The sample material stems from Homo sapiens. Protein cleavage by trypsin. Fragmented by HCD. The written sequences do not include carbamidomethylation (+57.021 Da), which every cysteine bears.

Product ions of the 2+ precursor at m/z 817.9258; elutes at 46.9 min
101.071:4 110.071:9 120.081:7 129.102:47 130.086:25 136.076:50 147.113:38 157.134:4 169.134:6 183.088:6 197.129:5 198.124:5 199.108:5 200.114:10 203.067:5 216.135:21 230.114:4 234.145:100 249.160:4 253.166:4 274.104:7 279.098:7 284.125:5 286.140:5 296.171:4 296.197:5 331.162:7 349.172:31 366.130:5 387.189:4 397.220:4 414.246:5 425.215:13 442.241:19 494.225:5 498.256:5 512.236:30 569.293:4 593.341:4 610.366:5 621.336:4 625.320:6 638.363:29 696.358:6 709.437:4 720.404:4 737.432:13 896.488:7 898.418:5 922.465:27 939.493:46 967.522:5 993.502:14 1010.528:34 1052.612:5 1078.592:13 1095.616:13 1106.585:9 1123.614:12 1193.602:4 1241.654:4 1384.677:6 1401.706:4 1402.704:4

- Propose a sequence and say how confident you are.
  [Carbamyl]-RLEPVVSDAIYDSK (almost certain)

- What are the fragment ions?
  y1-H2O+ at 129.102; y1-NH3+ at 130.086; Y immonium at 136.076; y1+ at 147.113; int. PV-CO at 169.134; int. PV at 197.129; b1+ at 200.114; int. SD at 203.067; y2-H2O+ at 216.135; y2+ at 234.145; int. SDA at 274.104; int. YD at 279.098; b2-NH3+ at 296.171; int. PVV at 296.197; y3-H2O+ at 331.162; y3+ at 349.172; int. YDS at 366.130; int. SDAI at 387.189; a3+ at 414.246; b3-NH3+ at 425.215; b3+ at 442.241; y4-H2O+ at 494.225; int. PVVSD at 498.256; y4+ at 512.236; int. PVVSDA at 569.293; a5+ at 610.366; b5-NH3+ at 621.336; y5+ at 625.320; b5+ at 638.363; y6+ at 696.358; a6+ at 709.437; b6-NH3+ at 720.404; b6+ at 737.432; y8+ at 898.418; b8-NH3+ at 922.465; b8+ at 939.493; b9-NH3+ at 993.502; b9+ at 1010.528; a10+ at 1095.616; b10-NH3+ at 1106.585; b10+ at 1123.614; y11+ at 1193.602; b12-NH3+ at 1384.677; b12+ at 1401.706; b12+ isotope at 1402.704

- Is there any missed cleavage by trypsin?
  Yes: after R1 (1 in all).

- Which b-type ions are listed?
  b1, b3, b5, b6, b8, b9, b10 and b12.

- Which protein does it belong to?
  Nuclear factor NF-kappa-B p105 subunit (NFKB1, P19838), residues 230 to 243.